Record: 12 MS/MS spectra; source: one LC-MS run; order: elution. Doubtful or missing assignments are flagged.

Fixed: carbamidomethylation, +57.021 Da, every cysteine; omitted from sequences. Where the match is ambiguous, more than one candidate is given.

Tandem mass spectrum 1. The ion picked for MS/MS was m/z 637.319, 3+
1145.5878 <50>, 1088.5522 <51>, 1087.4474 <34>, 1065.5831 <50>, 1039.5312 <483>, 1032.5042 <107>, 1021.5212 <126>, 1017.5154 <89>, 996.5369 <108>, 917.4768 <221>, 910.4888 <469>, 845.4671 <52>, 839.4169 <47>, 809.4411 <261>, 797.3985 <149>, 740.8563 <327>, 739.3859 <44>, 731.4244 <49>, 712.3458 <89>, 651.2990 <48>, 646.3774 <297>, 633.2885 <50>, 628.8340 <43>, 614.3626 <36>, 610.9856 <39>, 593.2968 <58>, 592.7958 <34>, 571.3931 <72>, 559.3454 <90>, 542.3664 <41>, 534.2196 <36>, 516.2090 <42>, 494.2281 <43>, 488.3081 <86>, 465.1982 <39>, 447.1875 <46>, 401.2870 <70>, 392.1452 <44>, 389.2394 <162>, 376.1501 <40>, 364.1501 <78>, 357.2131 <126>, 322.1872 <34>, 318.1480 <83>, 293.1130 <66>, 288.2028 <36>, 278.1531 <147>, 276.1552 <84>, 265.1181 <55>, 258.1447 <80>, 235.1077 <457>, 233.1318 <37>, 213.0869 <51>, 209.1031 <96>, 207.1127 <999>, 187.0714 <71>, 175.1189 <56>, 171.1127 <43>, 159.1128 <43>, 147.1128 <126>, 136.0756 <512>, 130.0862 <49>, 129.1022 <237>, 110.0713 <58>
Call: no peptide assigned
Several fragments fit a peptide of similar m/z: KLDPNIVTDMK, charge 2, m/z 637.34; its peaks: y(1) at 147.1128, y(2) at 278.1531, b(3) at 357.2131, y(4) at 494.2281, y(5) at 593.2968, y(8) at 917.4768, b(9) at 996.5369, y(9) at 1032.5042, y(10) at 1145.5878

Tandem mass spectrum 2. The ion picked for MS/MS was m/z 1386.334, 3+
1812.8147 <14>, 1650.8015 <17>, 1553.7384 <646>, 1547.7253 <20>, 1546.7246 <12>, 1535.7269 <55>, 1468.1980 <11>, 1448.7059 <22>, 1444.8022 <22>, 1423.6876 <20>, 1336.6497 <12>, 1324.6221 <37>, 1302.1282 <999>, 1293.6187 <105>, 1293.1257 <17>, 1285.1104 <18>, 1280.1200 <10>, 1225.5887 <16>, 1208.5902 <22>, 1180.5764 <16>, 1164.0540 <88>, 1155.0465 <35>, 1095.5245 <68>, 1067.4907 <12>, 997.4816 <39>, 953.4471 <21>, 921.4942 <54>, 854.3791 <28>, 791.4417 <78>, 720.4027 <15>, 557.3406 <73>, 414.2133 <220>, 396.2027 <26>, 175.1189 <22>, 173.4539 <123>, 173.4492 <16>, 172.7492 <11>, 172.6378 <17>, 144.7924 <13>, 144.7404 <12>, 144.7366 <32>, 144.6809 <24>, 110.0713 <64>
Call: no confident match

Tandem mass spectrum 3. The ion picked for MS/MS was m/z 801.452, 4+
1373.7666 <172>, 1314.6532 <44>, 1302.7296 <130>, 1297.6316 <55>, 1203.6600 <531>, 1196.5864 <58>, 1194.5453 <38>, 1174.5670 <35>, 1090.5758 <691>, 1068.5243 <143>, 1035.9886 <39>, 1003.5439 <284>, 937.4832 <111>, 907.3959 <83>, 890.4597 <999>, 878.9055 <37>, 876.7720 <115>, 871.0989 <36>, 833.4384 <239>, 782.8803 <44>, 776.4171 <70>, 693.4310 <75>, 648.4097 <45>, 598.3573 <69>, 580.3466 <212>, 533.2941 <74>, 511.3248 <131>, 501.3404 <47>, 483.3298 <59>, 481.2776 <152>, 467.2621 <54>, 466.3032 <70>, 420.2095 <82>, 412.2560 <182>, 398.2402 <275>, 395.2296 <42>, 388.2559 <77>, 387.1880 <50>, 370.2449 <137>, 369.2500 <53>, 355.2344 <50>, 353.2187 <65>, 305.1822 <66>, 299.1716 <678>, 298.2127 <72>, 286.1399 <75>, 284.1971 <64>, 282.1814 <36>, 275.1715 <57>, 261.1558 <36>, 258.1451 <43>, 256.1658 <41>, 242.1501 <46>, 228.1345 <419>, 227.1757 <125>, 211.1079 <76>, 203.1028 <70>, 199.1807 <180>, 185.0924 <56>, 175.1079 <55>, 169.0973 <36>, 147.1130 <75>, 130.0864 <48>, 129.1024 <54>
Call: not identified
Several fragments fit a peptide of similar m/z: VQAVLSIGGGSVLDSAK, charge 2, m/z 800.95; its peaks: y(1) at 147.1130, b(2) at 228.1345, b(3) at 299.1716, y(3) at 305.1822, b(4) at 398.2402, y(4) at 420.2095, b(5) at 511.3248, y(5) at 533.2941, b(6) at 598.3573, y(8) at 776.4171, y(9) at 833.4384, y(10) at 890.4597, y(11) at 1003.5439, y(12) at 1090.5758, y(13) at 1203.6600, y(14) at 1302.7296, y(15) at 1373.7666

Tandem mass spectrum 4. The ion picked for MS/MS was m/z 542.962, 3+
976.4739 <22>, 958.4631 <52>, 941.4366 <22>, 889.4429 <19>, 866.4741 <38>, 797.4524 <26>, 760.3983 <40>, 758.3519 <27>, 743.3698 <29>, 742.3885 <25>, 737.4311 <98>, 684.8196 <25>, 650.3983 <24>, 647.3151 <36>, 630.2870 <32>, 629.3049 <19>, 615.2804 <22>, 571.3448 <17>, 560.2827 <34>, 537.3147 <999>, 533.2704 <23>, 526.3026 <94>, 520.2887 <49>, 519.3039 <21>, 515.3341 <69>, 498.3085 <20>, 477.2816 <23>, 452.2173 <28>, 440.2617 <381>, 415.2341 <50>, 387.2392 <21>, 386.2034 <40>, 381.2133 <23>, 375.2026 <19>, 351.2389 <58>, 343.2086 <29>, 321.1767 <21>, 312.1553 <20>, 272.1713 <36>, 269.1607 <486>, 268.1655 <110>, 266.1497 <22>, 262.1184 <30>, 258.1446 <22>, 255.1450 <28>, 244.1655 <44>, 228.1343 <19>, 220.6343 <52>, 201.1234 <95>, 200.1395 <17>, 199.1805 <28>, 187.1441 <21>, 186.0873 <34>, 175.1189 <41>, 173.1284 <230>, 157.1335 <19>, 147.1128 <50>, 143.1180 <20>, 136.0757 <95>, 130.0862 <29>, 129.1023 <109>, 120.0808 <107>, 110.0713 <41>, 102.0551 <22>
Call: not identified
Several fragments fit a peptide of similar m/z: SLGQFNLESIPPAPR, charge 3, m/z 542.63; its peaks: y(1) at 175.1189, b(2) at 201.1234, b(3) at 258.1446, y(2) at 272.1713, y(3) at 343.2086, b(4) at 386.2034, y(4) at 440.2617, b(5) at 533.2704, y(5) at 537.3147, b(6) at 647.3151, y(6) at 650.3983, y(7) at 737.4311, b(7) at 760.3983, y(8) at 866.4741, b(8) at 889.4429, b(9) at 976.4739

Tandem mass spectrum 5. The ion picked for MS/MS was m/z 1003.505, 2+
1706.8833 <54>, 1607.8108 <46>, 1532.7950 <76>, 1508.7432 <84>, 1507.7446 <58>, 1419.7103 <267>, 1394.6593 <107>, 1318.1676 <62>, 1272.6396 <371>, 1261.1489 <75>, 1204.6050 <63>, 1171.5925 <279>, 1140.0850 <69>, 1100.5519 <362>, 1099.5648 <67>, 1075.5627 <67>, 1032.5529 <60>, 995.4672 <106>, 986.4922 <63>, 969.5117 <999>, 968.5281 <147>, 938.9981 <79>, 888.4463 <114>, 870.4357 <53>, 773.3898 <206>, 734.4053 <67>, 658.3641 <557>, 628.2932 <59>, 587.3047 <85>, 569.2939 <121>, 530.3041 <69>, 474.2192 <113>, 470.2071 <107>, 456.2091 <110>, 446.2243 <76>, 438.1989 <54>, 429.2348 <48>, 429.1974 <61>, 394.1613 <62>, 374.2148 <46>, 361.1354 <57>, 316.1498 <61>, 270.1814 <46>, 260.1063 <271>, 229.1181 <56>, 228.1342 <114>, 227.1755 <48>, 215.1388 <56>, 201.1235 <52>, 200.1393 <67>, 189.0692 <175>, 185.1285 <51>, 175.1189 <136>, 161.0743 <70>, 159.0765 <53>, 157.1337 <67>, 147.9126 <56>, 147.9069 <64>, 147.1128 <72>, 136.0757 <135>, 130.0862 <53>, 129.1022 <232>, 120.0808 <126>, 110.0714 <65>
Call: unknown

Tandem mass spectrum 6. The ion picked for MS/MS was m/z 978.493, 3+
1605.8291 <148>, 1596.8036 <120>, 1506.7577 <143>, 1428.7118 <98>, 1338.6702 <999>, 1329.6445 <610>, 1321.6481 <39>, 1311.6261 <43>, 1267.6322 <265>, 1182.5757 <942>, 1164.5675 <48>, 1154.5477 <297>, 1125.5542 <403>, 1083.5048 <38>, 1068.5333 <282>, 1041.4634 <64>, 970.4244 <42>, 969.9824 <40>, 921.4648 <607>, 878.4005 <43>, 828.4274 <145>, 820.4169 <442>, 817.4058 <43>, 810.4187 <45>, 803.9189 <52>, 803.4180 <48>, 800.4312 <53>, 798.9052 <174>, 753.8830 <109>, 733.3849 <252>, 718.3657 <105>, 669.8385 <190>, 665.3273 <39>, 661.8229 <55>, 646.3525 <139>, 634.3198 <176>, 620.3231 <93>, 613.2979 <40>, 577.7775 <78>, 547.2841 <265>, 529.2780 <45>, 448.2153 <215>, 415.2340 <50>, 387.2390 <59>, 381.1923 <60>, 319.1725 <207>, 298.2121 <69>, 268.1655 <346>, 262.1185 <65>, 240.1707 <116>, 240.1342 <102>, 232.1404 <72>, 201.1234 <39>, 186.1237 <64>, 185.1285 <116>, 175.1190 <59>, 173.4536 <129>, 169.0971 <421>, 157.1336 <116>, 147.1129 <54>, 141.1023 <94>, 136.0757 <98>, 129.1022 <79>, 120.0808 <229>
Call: no reliable match

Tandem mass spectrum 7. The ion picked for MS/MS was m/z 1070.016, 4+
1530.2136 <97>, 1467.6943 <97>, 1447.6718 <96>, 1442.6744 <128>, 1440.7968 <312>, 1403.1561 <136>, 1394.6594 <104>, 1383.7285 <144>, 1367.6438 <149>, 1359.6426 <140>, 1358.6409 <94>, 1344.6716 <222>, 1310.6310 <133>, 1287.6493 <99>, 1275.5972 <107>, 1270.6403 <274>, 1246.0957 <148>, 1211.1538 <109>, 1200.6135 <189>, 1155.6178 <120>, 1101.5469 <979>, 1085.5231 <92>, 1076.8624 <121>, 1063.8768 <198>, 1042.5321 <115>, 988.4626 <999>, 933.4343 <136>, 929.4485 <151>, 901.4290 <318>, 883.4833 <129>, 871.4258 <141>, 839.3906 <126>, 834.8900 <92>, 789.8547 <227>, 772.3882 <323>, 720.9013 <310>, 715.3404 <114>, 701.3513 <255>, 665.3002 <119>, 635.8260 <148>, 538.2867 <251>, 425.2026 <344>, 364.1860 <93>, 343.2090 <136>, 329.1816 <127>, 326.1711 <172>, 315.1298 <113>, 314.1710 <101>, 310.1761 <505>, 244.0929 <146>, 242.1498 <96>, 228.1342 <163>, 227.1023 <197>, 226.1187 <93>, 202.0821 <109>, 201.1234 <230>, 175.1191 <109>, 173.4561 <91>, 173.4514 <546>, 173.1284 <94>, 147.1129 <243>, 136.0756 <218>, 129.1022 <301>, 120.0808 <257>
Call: no peptide assigned

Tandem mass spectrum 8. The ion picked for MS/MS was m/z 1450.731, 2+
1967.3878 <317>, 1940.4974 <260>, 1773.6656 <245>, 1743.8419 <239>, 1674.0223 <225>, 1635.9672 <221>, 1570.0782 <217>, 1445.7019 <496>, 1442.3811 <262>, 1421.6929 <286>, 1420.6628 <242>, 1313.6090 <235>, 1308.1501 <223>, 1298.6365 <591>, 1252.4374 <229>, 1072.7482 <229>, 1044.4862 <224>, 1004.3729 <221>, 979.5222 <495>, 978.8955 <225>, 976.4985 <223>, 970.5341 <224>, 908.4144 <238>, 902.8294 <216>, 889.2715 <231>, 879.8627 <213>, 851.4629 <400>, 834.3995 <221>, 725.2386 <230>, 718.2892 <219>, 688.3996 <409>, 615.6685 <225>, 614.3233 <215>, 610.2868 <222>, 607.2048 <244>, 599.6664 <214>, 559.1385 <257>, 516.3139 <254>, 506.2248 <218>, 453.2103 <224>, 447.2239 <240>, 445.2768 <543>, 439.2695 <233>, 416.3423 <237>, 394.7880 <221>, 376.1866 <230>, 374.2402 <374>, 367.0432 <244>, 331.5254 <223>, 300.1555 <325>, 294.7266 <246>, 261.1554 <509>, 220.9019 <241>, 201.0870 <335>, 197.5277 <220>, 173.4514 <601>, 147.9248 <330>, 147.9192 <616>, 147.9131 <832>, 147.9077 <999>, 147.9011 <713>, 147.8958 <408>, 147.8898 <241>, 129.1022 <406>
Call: none found
Several fragments fit a peptide of similar m/z: EAVFYGTGTTAGSNVFGFDGAYTAAAINK, charge 2, m/z 1450.70; its peaks: b(2) at 201.0870, y(2) at 261.1554, b(3) at 300.1555, y(3) at 374.2402, y(4) at 445.2768, b(4) at 447.2239, y(5) at 516.3139, b(5) at 610.2868, y(7) at 688.3996, y(8) at 851.4629, y(10) at 979.5222, y(13) at 1298.6365, y(14) at 1445.7019

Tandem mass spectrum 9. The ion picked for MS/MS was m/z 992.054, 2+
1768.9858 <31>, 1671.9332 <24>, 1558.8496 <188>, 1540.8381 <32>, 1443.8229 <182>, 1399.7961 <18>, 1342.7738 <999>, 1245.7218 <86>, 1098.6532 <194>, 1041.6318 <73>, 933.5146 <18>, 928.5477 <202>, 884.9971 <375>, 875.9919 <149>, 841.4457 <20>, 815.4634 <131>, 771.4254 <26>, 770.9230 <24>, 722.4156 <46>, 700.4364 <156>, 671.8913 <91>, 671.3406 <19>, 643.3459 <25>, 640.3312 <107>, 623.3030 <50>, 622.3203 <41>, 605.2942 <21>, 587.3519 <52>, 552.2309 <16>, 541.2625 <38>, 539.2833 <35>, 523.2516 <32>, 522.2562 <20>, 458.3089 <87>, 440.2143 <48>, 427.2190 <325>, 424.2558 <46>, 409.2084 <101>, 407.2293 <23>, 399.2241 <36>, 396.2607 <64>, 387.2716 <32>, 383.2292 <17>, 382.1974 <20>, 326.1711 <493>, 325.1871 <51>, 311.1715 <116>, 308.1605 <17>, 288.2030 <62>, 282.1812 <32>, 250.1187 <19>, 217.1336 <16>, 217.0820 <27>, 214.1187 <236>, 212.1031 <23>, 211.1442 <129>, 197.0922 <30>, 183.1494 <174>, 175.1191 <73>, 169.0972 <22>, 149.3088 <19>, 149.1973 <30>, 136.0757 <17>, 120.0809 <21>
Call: no reliable match

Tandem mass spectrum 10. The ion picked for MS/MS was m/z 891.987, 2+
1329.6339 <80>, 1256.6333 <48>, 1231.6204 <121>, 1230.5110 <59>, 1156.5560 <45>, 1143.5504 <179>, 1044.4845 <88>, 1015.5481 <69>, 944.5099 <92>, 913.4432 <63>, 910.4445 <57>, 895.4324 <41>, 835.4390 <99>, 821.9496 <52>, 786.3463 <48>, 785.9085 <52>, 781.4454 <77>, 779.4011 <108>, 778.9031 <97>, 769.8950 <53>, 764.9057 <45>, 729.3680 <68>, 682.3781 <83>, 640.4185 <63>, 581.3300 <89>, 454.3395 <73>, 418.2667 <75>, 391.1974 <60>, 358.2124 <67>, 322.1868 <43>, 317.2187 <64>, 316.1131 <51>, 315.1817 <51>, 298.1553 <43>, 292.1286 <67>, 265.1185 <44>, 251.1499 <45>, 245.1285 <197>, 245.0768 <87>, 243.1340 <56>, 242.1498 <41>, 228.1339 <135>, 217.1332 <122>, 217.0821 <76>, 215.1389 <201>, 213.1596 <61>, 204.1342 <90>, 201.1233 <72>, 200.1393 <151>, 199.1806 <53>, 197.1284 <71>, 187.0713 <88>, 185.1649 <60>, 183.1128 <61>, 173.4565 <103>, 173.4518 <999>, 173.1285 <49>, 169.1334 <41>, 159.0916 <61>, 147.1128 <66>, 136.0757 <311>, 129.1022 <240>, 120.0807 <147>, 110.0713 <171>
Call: SARLVLEPLQAEQNSK
Confidence: 45%
Other candidates: another sequence or form (55%)
Fragment matches: y(1)-H2O at 129.1022, y(10) at 1143.5504, b(11)-NH3^2+ at 581.3300, y(1) at 147.1128, b(6) at 640.4185, b(3) at 315.1817, y(11) at 1256.6333, b(3)-NH3 at 298.1553

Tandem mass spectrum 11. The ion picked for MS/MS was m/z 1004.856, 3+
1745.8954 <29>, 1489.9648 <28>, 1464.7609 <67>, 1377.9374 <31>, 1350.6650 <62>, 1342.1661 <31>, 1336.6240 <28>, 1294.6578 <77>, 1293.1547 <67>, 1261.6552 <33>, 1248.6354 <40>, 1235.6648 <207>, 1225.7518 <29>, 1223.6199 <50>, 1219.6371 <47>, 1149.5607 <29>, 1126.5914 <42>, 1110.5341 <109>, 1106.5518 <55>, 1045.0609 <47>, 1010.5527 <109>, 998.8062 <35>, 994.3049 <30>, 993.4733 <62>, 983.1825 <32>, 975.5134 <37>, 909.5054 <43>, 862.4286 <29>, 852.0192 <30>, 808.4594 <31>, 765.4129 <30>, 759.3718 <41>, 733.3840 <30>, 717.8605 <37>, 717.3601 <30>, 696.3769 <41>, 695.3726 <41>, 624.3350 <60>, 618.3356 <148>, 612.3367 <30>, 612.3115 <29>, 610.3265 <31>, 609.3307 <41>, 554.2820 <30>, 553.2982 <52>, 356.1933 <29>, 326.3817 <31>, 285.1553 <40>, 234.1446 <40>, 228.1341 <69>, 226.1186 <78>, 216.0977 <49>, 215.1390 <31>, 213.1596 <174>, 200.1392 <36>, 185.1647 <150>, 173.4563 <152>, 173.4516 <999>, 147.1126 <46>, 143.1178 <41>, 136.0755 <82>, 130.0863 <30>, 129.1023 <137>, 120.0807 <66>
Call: not identified

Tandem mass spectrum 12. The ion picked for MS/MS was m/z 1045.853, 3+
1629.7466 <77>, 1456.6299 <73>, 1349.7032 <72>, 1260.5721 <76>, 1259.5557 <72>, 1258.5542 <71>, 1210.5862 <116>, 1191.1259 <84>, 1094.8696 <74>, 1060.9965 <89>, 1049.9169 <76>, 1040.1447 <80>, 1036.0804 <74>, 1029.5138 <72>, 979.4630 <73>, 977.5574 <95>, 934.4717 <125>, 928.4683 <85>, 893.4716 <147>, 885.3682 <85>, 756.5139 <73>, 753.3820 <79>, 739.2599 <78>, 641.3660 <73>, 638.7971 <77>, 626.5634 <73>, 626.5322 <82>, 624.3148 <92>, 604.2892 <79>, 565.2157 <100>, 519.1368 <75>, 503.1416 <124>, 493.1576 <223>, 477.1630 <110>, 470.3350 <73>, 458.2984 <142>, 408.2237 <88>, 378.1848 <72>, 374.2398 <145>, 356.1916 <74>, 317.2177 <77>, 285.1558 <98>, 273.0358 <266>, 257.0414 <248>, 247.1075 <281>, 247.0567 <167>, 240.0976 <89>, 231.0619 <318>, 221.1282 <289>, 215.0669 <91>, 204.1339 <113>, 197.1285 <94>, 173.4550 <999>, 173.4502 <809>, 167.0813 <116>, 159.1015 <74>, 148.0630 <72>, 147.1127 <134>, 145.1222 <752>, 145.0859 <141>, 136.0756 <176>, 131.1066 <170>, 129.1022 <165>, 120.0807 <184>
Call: unassigned

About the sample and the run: Species in the dataset: Sulfurospirillum multivorans and Sulfurospirillum cavolei NBRC 109482. Experimental condition: material: cells; extract: crude extract, short SDS gel cleanup. Proteins were digested with trypsin. The measurements used Orbitrap Fusion as the mass spectrometer and HCD for fragmentation.